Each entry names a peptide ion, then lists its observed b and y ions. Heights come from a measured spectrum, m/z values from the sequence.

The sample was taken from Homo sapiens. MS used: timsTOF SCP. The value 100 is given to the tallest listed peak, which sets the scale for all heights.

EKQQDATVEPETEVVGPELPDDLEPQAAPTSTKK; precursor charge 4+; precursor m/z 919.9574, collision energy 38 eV
331.198 84 y(6)^2+
450.725 63 b(8)^2+
463.287 41 y(4)
514.262 52 b(4)
514.790 83 y(10)^2+
515.246 48 b(9)^2+
629.289 52 b(5)
661.388 44 y(6)
678.818 88 b(12)^2+
700.326 49 b(6)
732.425 33 y(7)
743.339 55 b(13)^2+
792.873 100 b(14)^2+
799.407 55 y(15)^2+
803.462 34 y(8)
842.407 85 b(15)^2+
870.918 69 b(16)^2+
900.442 54 b(8)
920.470 51 y(17)^2+
968.997 75 y(18)^2+
997.508 65 y(19)^2+
1028.573 48 y(10)
1029.485 41 b(9)
1040.508 18 b(19)^2+
1047.042 59 y(20)^2+
1157.616 41 y(11)
1161.097 40 y(22)^2+
1211.621 36 y(23)^2+
1260.603 70 b(23)^2+
1324.669 43 y(25)^2+
1597.807 36 y(15)

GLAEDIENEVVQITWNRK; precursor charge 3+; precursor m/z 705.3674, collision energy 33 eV
242.150 29 b(3)
303.214 49 y(2)
371.193 77 b(4)
486.219 70 b(5)
522.801 86 y(8)^2+
572.335 80 y(9)^2+
599.304 30 b(6)
603.336 63 y(4)
636.857 59 y(10)^2+
693.878 72 y(11)^2+
704.384 31 y(5)
728.346 65 b(7)
758.399 44 y(12)^2+
814.941 64 y(13)^2+
817.468 26 y(6)
872.455 100 y(14)^2+
936.976 55 y(15)^2+
945.526 54 y(7)
971.432 42 b(9)
972.495 82 y(16)^2+
1044.595 6 y(8)

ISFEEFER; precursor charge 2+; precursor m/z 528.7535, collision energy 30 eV
451.230 46 y(3)
580.273 42 y(4)
709.315 27 y(5)
856.384 100 y(6)
943.416 43 y(7)